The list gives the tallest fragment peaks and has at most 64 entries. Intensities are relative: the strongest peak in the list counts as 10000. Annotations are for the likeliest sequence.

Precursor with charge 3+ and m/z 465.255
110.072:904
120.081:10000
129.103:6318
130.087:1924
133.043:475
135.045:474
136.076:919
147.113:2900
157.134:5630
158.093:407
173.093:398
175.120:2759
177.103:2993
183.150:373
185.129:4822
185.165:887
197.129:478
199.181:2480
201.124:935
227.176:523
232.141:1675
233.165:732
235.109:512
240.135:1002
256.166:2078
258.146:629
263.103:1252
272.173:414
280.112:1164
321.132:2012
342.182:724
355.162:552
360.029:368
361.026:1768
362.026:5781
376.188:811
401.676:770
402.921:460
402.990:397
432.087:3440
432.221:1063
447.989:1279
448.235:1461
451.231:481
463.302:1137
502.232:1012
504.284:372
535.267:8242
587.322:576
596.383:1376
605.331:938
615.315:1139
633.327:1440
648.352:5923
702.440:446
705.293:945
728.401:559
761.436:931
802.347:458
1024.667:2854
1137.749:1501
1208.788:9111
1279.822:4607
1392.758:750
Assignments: y1 = 175.12, y3 = 448.24, y4 = 535.27, y5 = 648.35, y6 = 761.44, b2 = 258.15, b5 = 633.33, y1-NH3 = 158.09, b2-H2O = 240.14, b3-H2O = 355.16, b4-H2O = 502.23, b5-H2O = 615.32, b6-H2O = 728.40, a5 = 605.33, internal DFI = 376.19, internal KDFI = 504.28, imm. F = 120.08
Match: EKDFIILSC[+71.0371]VR
Certainty: 0.75

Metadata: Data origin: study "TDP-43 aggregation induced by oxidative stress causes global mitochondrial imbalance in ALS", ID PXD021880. Material from Mus musculus was analysed. Proteolysis was carried out with trypsin. The measurements were made on Q Exactive HF. Fragments with a clear isotope pattern were recalculated as singly charged ions.